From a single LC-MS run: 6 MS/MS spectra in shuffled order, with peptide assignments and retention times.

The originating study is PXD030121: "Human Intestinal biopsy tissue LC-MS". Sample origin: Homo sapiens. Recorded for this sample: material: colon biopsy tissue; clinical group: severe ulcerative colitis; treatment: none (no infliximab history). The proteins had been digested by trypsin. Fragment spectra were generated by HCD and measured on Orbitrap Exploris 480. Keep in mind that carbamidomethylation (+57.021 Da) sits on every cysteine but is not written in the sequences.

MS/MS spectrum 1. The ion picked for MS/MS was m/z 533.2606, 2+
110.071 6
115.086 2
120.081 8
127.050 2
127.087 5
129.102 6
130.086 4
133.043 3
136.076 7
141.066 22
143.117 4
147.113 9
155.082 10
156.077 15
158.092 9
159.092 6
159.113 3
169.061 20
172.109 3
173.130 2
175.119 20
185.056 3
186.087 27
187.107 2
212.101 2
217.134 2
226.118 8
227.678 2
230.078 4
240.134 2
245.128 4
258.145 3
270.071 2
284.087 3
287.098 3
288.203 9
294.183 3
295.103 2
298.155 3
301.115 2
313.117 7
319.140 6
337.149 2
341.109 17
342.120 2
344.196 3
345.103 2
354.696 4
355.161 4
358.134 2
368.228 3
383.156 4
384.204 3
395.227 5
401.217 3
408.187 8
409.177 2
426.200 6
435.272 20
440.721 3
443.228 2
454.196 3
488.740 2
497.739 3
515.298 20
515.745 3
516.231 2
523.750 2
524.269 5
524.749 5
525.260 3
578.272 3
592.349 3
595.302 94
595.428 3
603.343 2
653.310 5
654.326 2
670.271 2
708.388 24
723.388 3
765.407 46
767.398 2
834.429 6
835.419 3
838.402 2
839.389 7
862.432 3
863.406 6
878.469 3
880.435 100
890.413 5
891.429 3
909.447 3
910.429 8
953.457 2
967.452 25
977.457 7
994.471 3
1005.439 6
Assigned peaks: 175.119: y1, 288.203: y2, 435.272: y3, 595.302: y4, 298.155: y4^2, 708.388: y5, 354.696: y5^2, 765.407: y6, 880.435: y7, 440.721: y7^2, 994.471: y8, 497.739: y8^2, 186.087: b2, 301.115: b3, 358.134: b4, 578.272: y4-NH3, 863.406: y7-NH3, 977.457: y8-NH3, 169.061: b2-NH3, 284.087: b3-NH3, 341.109: b4-NH3, 454.196: b5-NH3, 158.092: a2, 524.749: precursor-NH3^2, 230.078: internal-NN[Deamidated], 287.098: internal-NN[Deamidated]G, 120.081: F immonium, 133.043: C(cam) immonium
ID: ANN[Deamidated]GICFLR
ID confidence: 0.99
Recorded at 43.5 min

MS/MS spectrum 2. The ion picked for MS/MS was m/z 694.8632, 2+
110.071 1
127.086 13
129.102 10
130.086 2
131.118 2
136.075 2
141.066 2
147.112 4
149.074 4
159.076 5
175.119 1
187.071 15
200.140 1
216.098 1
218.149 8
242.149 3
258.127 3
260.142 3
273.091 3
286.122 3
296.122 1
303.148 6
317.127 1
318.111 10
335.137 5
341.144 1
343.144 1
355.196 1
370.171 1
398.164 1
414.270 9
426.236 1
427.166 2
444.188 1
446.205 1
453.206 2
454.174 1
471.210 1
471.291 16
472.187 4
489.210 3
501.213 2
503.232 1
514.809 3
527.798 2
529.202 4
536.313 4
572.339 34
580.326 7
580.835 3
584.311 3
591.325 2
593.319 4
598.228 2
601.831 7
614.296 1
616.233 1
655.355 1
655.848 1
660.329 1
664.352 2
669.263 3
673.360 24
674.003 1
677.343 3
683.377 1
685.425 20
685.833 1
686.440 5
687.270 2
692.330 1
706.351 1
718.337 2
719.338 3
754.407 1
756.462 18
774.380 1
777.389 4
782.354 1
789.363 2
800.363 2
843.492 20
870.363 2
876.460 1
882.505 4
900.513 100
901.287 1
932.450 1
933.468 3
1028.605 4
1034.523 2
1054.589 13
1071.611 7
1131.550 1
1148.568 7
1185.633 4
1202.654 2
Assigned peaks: 147.112: y1, 218.149: y2, 414.270: y4, 471.291: y5, 572.339: y6, 685.425: y7, 756.462: y8, 843.492: y9, 900.513: y10, 1071.611: y11, 536.313: y11^2, 1202.654: y12, 601.831: y12^2, 187.071: b2, 318.111: b3, 489.210: b4, 129.102: y1-H2O, 130.086: y1-NH3, 200.140: y2-H2O, 882.505: y10-H2O, 1054.589: y11-NH3, 527.798: y11-NH3^2, 1185.633: y12-NH3, 593.319: y12-NH3^2, 472.187: b4-NH3, 529.202: b5-NH3, 616.233: b6-NH3, 687.270: b7-NH3, 800.363: b8-NH3, 159.076: a2, 216.098: internal-GSA, 303.148: internal-MK[Carbamyl], 355.196: internal-TGPV
ID: GEMK[Carbamyl]GSAITGPVAK
ID confidence: 0.90
Recorded at 25.6 min

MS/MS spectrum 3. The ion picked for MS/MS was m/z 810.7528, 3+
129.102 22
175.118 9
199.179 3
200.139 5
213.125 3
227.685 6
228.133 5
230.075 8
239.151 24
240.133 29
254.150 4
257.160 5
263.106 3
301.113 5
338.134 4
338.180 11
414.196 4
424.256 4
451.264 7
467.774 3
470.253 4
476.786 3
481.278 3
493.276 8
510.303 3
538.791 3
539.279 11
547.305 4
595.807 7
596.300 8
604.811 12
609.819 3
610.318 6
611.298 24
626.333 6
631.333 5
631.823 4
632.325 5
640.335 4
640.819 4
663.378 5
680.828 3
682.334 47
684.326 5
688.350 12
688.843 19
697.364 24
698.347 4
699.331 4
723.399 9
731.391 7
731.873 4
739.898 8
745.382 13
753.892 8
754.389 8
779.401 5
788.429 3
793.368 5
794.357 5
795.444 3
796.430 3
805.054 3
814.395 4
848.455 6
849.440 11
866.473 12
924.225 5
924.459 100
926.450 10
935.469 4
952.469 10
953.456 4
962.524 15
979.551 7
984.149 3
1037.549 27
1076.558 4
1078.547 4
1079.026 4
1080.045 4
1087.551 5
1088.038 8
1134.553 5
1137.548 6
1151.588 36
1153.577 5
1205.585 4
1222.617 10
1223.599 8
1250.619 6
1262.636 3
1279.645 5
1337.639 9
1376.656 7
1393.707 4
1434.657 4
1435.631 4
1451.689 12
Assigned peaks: 175.118: y1, 338.180: y2, 451.264: y3, 611.298: y4, 682.334: y5, 924.459: y7, 1037.549: y8, 1151.588: y9, 1222.617: y10, 1337.639: y11, 1451.689: y12, 1087.551: y20^2, 257.160: b2, 510.303: b5, 795.444: b8, 866.473: b9, 979.551: b10, 547.305: b11^2, 604.811: b12^2, 1279.645: b13, 640.335: b13^2, 1393.707: b14, 697.364: b14^2, 753.892: b15^2, 793.368: y6-H2O, 794.357: y6-NH3, 1134.553: y9-NH3, 1205.585: y10-NH3, 1434.657: y12-NH3, 952.469: y17-NH3^2, 1078.547: y20-H2O^2, 1079.026: y20-NH3^2, 239.151: b2-H2O, 240.133: b2-NH3, 493.276: b5-NH3, 663.378: b7-NH3, 848.455: b9-H2O, 849.440: b9-NH3, 962.524: b10-NH3, 481.278: b10-H2O^2, 1076.558: b11-NH3, 538.791: b11-NH3^2, 595.807: b12-H2O^2, 596.300: b12-NH3^2, 1262.636: b13-NH3, 631.333: b13-H2O^2, 631.823: b13-NH3^2, 1376.656: b14-NH3, 688.350: b14-H2O^2, 688.843: b14-NH3^2, 745.382: b15-NH3^2, 200.139: internal-IN-CO, 228.133: internal-IN, 230.075: internal-ND, 254.150: internal-PGV, 301.113: internal-NDA, 414.196: internal-DAIN, 424.256: internal-PGVGL, 539.279: internal-PGVGLD, 632.325: b13-NH3^2+i, 754.389: b15^2+i
ID: QKPGVGLDAINDANLLEACIYR
ID confidence: 0.99
Recorded at 74.6 min

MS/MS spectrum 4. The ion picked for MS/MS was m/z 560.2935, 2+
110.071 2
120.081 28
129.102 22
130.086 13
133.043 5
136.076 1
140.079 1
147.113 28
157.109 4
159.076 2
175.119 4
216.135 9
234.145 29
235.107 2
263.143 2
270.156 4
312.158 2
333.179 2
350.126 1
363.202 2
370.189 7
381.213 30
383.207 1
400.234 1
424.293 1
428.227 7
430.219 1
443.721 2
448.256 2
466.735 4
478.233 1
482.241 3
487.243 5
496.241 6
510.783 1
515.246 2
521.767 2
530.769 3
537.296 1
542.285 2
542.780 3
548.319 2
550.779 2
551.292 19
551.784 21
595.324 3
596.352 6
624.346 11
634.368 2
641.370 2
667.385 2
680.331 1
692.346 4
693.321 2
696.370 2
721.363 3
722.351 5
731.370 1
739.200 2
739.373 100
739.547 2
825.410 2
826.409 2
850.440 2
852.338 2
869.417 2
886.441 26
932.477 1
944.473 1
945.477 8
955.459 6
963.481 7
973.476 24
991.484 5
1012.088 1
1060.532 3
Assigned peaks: 147.113: y1, 234.145: y2, 381.213: y3, 496.241: y4, 850.440: y8, 963.481: y9, 482.241: y9^2, 270.156: b2, 428.227: b4, 263.143: b5^2, 624.346: b6, 739.373: b7, 370.189: b7^2, 886.441: b8, 443.721: b8^2, 973.476: b9, 487.243: b9^2, 129.102: y1-H2O, 130.086: y1-NH3, 216.135: y2-H2O, 363.202: y3-H2O, 478.233: y4-H2O, 945.477: y9-H2O, 721.363: b7-H2O, 722.351: b7-NH3, 869.417: b8-NH3, 955.459: b9-H2O, 596.352: a6, 551.292: precursor-H2O^2, 551.784: precursor-NH3^2, 159.076: internal-SA, 235.107: internal-FS, 312.158: internal-PVD, 120.081: F immonium
ID: RP[Oxidation]SAPVDFSK
ID confidence: 0.90
Recorded at 13.5 min

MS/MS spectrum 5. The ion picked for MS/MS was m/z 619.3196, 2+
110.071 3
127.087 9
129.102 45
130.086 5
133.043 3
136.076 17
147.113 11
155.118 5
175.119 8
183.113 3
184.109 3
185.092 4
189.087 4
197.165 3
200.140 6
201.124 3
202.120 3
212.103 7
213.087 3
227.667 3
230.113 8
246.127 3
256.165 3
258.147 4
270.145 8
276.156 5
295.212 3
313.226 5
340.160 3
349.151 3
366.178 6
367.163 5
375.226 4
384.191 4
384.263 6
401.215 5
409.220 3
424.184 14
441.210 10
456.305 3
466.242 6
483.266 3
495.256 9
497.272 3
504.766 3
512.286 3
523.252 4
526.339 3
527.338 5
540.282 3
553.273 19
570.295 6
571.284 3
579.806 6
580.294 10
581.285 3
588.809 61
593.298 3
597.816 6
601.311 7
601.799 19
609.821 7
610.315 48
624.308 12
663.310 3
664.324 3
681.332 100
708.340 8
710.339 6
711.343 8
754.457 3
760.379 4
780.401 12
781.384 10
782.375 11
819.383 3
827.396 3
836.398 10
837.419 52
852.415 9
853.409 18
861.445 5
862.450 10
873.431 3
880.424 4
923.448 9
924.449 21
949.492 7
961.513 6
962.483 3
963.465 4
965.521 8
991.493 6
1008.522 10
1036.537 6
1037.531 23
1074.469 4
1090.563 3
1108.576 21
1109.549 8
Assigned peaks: 175.119: y1, 409.220: y3, 466.242: y4, 553.273: y5, 624.308: y6, 681.332: y7, 780.401: y8, 837.419: y9, 1008.522: y10, 504.766: y10^2, 230.113: b2, 401.215: b3, 991.493: y10-NH3, 212.103: b2-H2O, 213.087: b2-NH3, 384.191: b3-NH3, 441.210: b4-NH3, 540.282: b5-NH3, 523.252: b11-H2O^2, 202.120: a2, 610.315: precursor-H2O^2
ID: QTK[Carbamyl]GVGASGSFR
ID confidence: 0.90
Recorded at 14.5 min

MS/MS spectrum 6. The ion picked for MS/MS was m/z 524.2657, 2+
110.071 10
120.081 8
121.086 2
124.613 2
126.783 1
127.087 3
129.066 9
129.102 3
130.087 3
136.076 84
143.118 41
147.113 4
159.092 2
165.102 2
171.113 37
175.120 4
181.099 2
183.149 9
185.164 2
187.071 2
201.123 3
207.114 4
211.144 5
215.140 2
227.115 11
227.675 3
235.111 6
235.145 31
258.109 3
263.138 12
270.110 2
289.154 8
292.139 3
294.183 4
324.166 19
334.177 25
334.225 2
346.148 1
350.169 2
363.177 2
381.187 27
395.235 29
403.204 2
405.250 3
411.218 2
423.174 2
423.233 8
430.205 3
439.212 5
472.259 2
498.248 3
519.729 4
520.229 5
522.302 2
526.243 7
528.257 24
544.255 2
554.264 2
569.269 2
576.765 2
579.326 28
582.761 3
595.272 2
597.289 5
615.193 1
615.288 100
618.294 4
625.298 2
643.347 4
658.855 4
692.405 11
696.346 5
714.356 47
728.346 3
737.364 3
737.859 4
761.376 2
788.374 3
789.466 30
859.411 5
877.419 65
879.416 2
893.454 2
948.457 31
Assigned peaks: 227.115: y2, 324.166: y3, 381.187: y4, 528.257: y5, 615.288: y6, 714.356: y7, 877.419: y8, 439.212: y8^2, 948.457: y9, 171.113: b2, 334.177: b3, 363.177: y4-H2O, 696.346: y7-H2O, 859.411: y8-H2O, 430.205: y8-H2O^2, 143.118: a2, 235.145: internal-YV-CO, 263.138: internal-YV, 292.139: internal-GPH, 350.169: internal-YVS, 110.071: H immonium, 120.081: F immonium, 136.076: Y immonium, 121.086: F immonium+i
ID: VAYVSFGPHA
ID confidence: 0.99
Recorded at 41.1 min